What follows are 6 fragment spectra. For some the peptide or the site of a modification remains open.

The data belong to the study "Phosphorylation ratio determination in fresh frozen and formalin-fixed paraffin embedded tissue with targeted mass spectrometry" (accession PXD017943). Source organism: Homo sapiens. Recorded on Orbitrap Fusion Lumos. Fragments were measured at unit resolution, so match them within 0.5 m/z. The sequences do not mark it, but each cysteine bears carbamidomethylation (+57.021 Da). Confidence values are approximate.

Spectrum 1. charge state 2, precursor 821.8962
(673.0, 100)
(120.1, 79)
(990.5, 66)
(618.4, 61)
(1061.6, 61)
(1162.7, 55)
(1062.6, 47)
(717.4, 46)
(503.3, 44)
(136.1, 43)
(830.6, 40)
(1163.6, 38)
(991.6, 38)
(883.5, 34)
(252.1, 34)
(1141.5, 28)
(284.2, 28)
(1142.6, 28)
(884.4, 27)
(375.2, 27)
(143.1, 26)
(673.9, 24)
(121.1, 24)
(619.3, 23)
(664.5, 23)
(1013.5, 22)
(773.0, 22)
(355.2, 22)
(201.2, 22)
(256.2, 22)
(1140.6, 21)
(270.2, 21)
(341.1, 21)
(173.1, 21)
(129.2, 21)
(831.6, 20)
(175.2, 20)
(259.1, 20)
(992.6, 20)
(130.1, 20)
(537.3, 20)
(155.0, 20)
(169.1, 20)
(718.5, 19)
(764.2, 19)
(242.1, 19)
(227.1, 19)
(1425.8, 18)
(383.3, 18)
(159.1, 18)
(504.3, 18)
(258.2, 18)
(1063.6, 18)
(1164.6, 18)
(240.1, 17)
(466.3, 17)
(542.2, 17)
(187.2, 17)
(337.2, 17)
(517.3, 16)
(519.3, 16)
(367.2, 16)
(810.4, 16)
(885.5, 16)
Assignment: VTS[Phospho]LTACLVDQSLR
Est. probability: 95%
Matched peaks:
(673.0, 100) y12-H3PO4 2+
(120.1, 79) ?
(990.5, 66) y8
(618.4, 61) y5
(1061.6, 61) y9
(1162.7, 55) y10
(1062.6, 47) y9 13C
(717.4, 46) y6
(503.3, 44) y4
(136.1, 43) ?
(830.6, 40) y7
(1163.6, 38) y10 13C
(991.6, 38) y8 13C
(883.5, 34) ?
(252.1, 34) ?
(1141.5, 28) ?
(284.2, 28) ?
(1142.6, 28) ?
(884.4, 27) ?
(375.2, 27) y3
(143.1, 26) ?
(673.9, 24) ?
(121.1, 24) ?
(619.3, 23) y5 13C
(664.5, 23) ?
(1013.5, 22) ?
(773.0, 22) ?
(355.2, 22) ?
(201.2, 22) b2
(256.2, 22) ?
(1140.6, 21) b10
(270.2, 21) b3-H3PO4 or y2-H2O
(341.1, 21) ?
(173.1, 21) a2
(129.2, 21) ?
(831.6, 20) y7 13C
(175.2, 20) y1
(259.1, 20) ?
(992.6, 20) ?
(130.1, 20) ?
(537.3, 20) ?
(155.0, 20) ?
(169.1, 20) ?
(718.5, 19) y6 13C
(764.2, 19) ?
(242.1, 19) ?
(227.1, 19) ?
(1425.8, 18) ?
(383.3, 18) b4-H3PO4
(159.1, 18) ?
(504.3, 18) y4 13C
(258.2, 18) ?
(1063.6, 18) ?
(1164.6, 18) ?
(240.1, 17) ?
(466.3, 17) ?
(542.2, 17) ?
(187.2, 17) ?
(337.2, 17) ?
(517.3, 16) ?
(519.3, 16) ?
(367.2, 16) ?
(810.4, 16) ?
(885.5, 16) ?

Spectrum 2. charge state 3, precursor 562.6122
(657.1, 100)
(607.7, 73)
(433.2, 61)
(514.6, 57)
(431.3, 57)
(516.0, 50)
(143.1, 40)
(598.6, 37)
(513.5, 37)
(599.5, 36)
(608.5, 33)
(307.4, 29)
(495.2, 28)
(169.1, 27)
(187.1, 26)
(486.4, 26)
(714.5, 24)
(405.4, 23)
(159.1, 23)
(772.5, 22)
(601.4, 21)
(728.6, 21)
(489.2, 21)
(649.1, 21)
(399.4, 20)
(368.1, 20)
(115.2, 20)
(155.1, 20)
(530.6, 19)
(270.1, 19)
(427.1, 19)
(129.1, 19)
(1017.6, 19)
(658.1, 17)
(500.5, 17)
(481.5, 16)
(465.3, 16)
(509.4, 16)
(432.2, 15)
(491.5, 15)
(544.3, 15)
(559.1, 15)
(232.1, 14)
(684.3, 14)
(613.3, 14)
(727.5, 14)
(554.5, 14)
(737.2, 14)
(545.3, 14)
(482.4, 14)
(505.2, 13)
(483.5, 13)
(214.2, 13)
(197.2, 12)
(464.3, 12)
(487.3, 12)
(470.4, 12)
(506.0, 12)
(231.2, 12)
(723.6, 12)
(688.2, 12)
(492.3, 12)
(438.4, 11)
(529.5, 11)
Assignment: AAACPSS[Phospho]PHKIPLTR
Est. probability: 95%
Matched peaks:
(657.1, 100) y11 2+ or b13-H3PO4 2+
(607.7, 73) ?
(433.2, 61) y7 2+
(514.6, 57) ?
(431.3, 57) b9-H3PO4 2+
(516.0, 50) ?
(143.1, 40) b2
(598.6, 37) ?
(513.5, 37) ?
(599.5, 36) ?
(608.5, 33) ?
(307.4, 29) ?
(495.2, 28) b10-H3PO4 2+
(169.1, 27) ?
(187.1, 26) ?
(486.4, 26) y4
(714.5, 24) ?
(405.4, 23) ?
(159.1, 23) ?
(772.5, 22) y13 2+
(601.4, 21) ?
(728.6, 21) ?
(489.2, 21) ?
(649.1, 21) ?
(399.4, 20) ?
(368.1, 20) ?
(115.2, 20) a2
(155.1, 20) ?
(530.6, 19) ?
(270.1, 19) ?
(427.1, 19) ?
(129.1, 19) ?
(1017.6, 19) ?
(658.1, 17) ?
(500.5, 17) ?
(481.5, 16) y8 2+
(465.3, 16) ?
(509.4, 16) ?
(432.2, 15) ?
(491.5, 15) ?
(544.3, 15) b10 2+
(559.1, 15) ?
(232.1, 14) ?
(684.3, 14) ?
(613.3, 14) ?
(727.5, 14) y6
(554.5, 14) ?
(737.2, 14) y12 2+
(545.3, 14) ?
(482.4, 14) ?
(505.2, 13) ?
(483.5, 13) ?
(214.2, 13) b3
(197.2, 12) ?
(464.3, 12) ?
(487.3, 12) ?
(470.4, 12) ?
(506.0, 12) ?
(231.2, 12) ?
(723.6, 12) y13-H3PO4 2+
(688.2, 12) ?
(492.3, 12) ?
(438.4, 11) ?
(529.5, 11) ?

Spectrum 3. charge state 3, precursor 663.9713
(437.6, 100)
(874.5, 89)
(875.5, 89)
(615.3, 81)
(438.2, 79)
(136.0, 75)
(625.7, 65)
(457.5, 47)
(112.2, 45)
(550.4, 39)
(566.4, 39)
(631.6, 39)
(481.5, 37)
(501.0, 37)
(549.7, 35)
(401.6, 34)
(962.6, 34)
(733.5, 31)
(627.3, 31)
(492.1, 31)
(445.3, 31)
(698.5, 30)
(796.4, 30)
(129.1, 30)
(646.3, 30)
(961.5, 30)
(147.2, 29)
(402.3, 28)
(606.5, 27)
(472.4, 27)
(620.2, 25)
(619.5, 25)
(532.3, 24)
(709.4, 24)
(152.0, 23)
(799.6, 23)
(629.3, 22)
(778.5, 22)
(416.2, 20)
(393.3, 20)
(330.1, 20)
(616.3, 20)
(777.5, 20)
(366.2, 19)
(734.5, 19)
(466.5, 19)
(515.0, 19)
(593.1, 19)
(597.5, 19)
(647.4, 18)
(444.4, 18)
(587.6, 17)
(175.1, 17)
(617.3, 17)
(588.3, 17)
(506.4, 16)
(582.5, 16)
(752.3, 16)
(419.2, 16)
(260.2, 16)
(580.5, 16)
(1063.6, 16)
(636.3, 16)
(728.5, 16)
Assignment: LDHALNS[Phospho]PTSPCEEVIK
Est. probability: 85%
Not ruled out: LDHALNSPTS[Phospho]PCEEVIK, probability 10%
Localization is not certain.
Matched peaks (top candidate):
(437.6, 100) ?
(874.5, 89) y7
(875.5, 89) ?
(615.3, 81) ?
(438.2, 79) ?
(136.0, 75) ?
(625.7, 65) ?
(457.5, 47) ?
(112.2, 45) ?
(550.4, 39) b5
(566.4, 39) ?
(631.6, 39) p-H3PO4 3+
(481.5, 37) y8 2+
(501.0, 37) ?
(549.7, 35) ?
(401.6, 34) ?
(962.6, 34) ?
(733.5, 31) b7-H3PO4
(627.3, 31) ?
(492.1, 31) ?
(445.3, 31) ?
(698.5, 30) ?
(796.4, 30) ?
(129.1, 30) ?
(646.3, 30) ?
(961.5, 30) y8
(147.2, 29) y1
(402.3, 28) ?
(606.5, 27) ?
(472.4, 27) ?
(620.2, 25) ?
(619.5, 25) ?
(532.3, 24) ?
(709.4, 24) ?
(152.0, 23) ?
(799.6, 23) ?
(629.3, 22) ?
(778.5, 22) ?
(416.2, 20) ?
(393.3, 20) ?
(330.1, 20) ?
(616.3, 20) ?
(777.5, 20) y6 or y13 2+
(366.2, 19) b3
(734.5, 19) b7-H3PO4 13C
(466.5, 19) b9-H3PO4 2+
(515.0, 19) ?
(593.1, 19) ?
(597.5, 19) ?
(647.4, 18) ?
(444.4, 18) ?
(587.6, 17) ?
(175.1, 17) ?
(617.3, 17) ?
(588.3, 17) ?
(506.4, 16) b9-H2O 2+
(582.5, 16) ?
(752.3, 16) ?
(419.2, 16) b4-H2O
(260.2, 16) y2
(580.5, 16) y10 2+
(1063.6, 16) ?
(636.3, 16) ?
(728.5, 16) y13-H3PO4 2+

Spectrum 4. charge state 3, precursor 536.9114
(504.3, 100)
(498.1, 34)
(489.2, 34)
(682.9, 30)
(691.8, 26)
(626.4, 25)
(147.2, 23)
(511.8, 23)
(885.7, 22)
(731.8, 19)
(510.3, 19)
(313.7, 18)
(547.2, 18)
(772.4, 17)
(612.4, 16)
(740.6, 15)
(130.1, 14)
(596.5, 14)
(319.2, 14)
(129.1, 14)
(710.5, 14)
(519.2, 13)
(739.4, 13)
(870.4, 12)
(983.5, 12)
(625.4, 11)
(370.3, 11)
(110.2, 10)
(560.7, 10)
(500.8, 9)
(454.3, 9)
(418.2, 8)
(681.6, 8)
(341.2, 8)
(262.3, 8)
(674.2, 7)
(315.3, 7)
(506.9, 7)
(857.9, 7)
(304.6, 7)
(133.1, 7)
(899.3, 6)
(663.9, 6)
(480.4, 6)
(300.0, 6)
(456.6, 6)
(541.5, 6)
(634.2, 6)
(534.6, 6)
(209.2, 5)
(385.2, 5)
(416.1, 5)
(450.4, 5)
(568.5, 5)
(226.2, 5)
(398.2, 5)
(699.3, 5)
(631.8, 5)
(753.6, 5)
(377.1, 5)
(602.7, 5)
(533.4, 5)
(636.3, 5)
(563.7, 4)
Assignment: RLDS[Phospho]SACLHAVGDK
Est. probability: 65%
Not ruled out: RLDSS[Phospho]ACLHAVGDK, probability 30%
Localization is not certain.
Matched peaks (top candidate):
(504.3, 100) p-H3PO4 3+
(498.1, 34) ?
(489.2, 34) y5
(682.9, 30) b13-H3PO4 2+
(691.8, 26) ?
(626.4, 25) y6
(147.2, 23) y1
(511.8, 23) b9-H3PO4 2+
(885.7, 22) ?
(731.8, 19) b13 2+
(510.3, 19) ?
(313.7, 18) y6 2+
(547.2, 18) b10-H3PO4 2+
(772.4, 17) b7-H3PO4
(612.4, 16) b6-H3PO4
(740.6, 15) ?
(130.1, 14) y1-NH3
(596.5, 14) b10 2+
(319.2, 14) y3
(129.1, 14) a1 or y1-H2O
(710.5, 14) b6
(519.2, 13) ?
(739.4, 13) y7
(870.4, 12) b7
(983.5, 12) b8
(625.4, 11) b12-H3PO4 2+
(370.3, 11) y7 2+
(110.2, 10) imm H
(560.7, 10) b9 2+
(500.8, 9) ?
(454.3, 9) b4-H3PO4
(418.2, 8) y4
(681.6, 8) ?
(341.2, 8) ?
(262.3, 8) y2
(674.2, 7) ?
(315.3, 7) ?
(506.9, 7) ?
(857.9, 7) ?
(304.6, 7) ?
(133.1, 7) ?
(899.3, 6) y8
(663.9, 6) ?
(480.4, 6) ?
(300.0, 6) ?
(456.6, 6) ?
(541.5, 6) b5-H3PO4
(634.2, 6) ?
(534.6, 6) ?
(209.2, 5) ?
(385.2, 5) b3
(416.1, 5) ?
(450.4, 5) y8 2+
(568.5, 5) ?
(226.2, 5) ?
(398.2, 5) ?
(699.3, 5) ?
(631.8, 5) ?
(753.6, 5) ?
(377.1, 5) ?
(602.7, 5) ?
(533.4, 5) ?
(636.3, 5) ?
(563.7, 4) y11-H3PO4 2+

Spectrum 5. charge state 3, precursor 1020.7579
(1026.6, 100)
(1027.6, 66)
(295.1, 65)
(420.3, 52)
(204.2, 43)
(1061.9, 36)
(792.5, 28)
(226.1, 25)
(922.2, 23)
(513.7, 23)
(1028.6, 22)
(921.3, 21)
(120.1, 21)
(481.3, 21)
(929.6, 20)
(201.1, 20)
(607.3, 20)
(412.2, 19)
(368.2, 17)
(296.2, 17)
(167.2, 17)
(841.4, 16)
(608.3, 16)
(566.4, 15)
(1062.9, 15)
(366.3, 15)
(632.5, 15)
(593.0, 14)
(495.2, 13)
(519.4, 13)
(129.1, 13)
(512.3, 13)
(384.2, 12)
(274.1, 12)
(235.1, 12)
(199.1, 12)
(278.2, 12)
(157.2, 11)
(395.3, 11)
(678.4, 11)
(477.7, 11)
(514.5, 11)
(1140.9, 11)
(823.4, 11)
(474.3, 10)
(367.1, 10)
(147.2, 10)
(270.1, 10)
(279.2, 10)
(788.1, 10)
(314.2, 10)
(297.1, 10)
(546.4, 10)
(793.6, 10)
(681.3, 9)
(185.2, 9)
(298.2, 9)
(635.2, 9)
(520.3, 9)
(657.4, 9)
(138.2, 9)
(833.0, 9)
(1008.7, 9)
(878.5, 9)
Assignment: AES[Phospho]PQADCPSESFSSSSSLPHCLVSEGK
Est. probability: 99%
Matched peaks:
(1026.6, 100) y9
(1027.6, 66) y9 13C
(295.1, 65) ?
(420.3, 52) y4
(204.2, 43) y2
(1061.9, 36) y20 2+
(792.5, 28) y7
(226.1, 25) ?
(922.2, 23) ?
(513.7, 23) ?
(1028.6, 22) ?
(921.3, 21) ?
(120.1, 21) imm F
(481.3, 21) ?
(929.6, 20) y8
(201.1, 20) b2
(607.3, 20) ?
(412.2, 19) ?
(368.2, 17) b3
(296.2, 17) ?
(167.2, 17) y3 2+
(841.4, 16) b8-H3PO4
(608.3, 16) ?
(566.4, 15) b6-H3PO4
(1062.9, 15) ?
(366.3, 15) ?
(632.5, 15) y6
(593.0, 14) ?
(495.2, 13) b5-H3PO4
(519.4, 13) y5
(129.1, 13) ?
(512.3, 13) ?
(384.2, 12) ?
(274.1, 12) ?
(235.1, 12) ?
(199.1, 12) ?
(278.2, 12) ?
(157.2, 11) ?
(395.3, 11) ?
(678.4, 11) ?
(477.7, 11) ?
(514.5, 11) ?
(1140.9, 11) ?
(823.4, 11) ?
(474.3, 10) ?
(367.1, 10) ?
(147.2, 10) y1
(270.1, 10) b3-H3PO4
(279.2, 10) ?
(788.1, 10) y15 2+
(314.2, 10) ?
(297.1, 10) ?
(546.4, 10) ?
(793.6, 10) y7 13C
(681.3, 9) b7-H3PO4
(185.2, 9) ?
(298.2, 9) ?
(635.2, 9) ?
(520.3, 9) ?
(657.4, 9) y12 2+
(138.2, 9) ?
(833.0, 9) ?
(1008.7, 9) ?
(878.5, 9) ?

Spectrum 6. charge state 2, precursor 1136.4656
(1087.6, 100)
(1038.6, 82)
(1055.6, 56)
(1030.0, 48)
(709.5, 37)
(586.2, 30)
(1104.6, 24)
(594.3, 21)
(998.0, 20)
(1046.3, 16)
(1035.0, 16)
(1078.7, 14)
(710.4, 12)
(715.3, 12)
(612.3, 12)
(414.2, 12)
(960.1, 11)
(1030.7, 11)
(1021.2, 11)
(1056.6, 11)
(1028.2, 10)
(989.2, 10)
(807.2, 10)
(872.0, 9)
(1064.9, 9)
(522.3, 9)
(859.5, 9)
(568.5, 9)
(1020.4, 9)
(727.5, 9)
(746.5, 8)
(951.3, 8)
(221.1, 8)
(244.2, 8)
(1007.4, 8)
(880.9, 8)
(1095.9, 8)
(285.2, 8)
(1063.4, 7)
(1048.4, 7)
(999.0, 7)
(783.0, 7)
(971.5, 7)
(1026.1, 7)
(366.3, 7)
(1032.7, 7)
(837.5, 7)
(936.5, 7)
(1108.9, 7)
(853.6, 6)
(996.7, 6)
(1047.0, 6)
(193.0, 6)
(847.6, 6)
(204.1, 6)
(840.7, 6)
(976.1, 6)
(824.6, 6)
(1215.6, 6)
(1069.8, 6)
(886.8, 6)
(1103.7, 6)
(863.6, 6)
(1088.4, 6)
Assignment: M[Oxidation]HEGDEGPGHHHKPGLGEGT[Phospho]P
Est. probability: 99%
Matched peaks:
(1087.6, 100) p-H3PO4 2+
(1038.6, 82) ?
(1055.6, 56) ?
(1030.0, 48) b20-H3PO4 2+
(709.5, 37) y8-H3PO4
(586.2, 30) b5
(1104.6, 24) ?
(594.3, 21) ?
(998.0, 20) ?
(1046.3, 16) ?
(1035.0, 16) ?
(1078.7, 14) ?
(710.4, 12) y7
(715.3, 12) b6
(612.3, 12) y7-H3PO4
(414.2, 12) b3
(960.1, 11) b18 2+
(1030.7, 11) ?
(1021.2, 11) ?
(1056.6, 11) ?
(1028.2, 10) ?
(989.2, 10) ?
(807.2, 10) ?
(872.0, 9) ?
(1064.9, 9) ?
(522.3, 9) y5-H2O
(859.5, 9) ?
(568.5, 9) ?
(1020.4, 9) ?
(727.5, 9) ?
(746.5, 8) ?
(951.3, 8) ?
(221.1, 8) ?
(244.2, 8) ?
(1007.4, 8) ?
(880.9, 8) ?
(1095.9, 8) ?
(285.2, 8) b2
(1063.4, 7) b10
(1048.4, 7) ?
(999.0, 7) ?
(783.0, 7) ?
(971.5, 7) ?
(1026.1, 7) ?
(366.3, 7) ?
(1032.7, 7) ?
(837.5, 7) y9-H3PO4
(936.5, 7) ?
(1108.9, 7) ?
(853.6, 6) ?
(996.7, 6) ?
(1047.0, 6) ?
(193.0, 6) ?
(847.6, 6) ?
(204.1, 6) ?
(840.7, 6) ?
(976.1, 6) ?
(824.6, 6) ?
(1215.6, 6) ?
(1069.8, 6) ?
(886.8, 6) ?
(1103.7, 6) ?
(863.6, 6) ?
(1088.4, 6) ?